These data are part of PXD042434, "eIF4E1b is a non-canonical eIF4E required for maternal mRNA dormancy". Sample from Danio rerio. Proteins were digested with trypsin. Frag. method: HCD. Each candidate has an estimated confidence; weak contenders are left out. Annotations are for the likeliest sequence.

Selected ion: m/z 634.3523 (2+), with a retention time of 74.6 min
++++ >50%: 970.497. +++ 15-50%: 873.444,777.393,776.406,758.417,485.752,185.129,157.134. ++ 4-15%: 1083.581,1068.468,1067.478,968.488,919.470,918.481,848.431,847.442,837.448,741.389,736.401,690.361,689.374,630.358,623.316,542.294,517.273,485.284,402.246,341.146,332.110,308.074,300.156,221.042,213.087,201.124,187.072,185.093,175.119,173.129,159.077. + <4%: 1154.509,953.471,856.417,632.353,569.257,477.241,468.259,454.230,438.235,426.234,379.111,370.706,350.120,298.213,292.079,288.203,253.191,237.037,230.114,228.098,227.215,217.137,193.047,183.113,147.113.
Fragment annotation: {"y1 +R": 175.119, "y2 +I": 288.203, "y3 +N": 402.246, "y4 +D": 517.273, "y5 +I": 630.358, "y6 +Q": 758.417, "y7 +D": 873.444, "y8 +P": 970.497, "y8++": 485.752, "y9 +L": 1083.581, "y9++": 542.294, "b2 +AL": 185.129, "b3 +L": 298.213, "y6-NH3": 741.389, "y6-H2O++": 370.706, "y7-NH3": 856.417, "y8-NH3": 953.471, "y8-NH3++": 477.241, "a2": 157.134, "internal PD-CO": 185.093, "internal PD": 213.087, "internal PDQ": 341.146, "internal LPDQ": 454.230, "internal PDQID": 569.257}
Best candidate: ALLPDQIDNIR, probability 0.99
Monoisotopic mass: 1266.6932 Da
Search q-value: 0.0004
Species: Danio rerio
Measured neutral mass: 1266.690 Da
Residues the ladder does not order: A1-L2
Another precursor seems to contribute: DAIMTIGQQYK (2+, m/z 634.32): y1 147.113, b2 187.072, b3 300.156, y3 438.235, y5 623.316, y6 736.401, y7 837.448, y8 968.488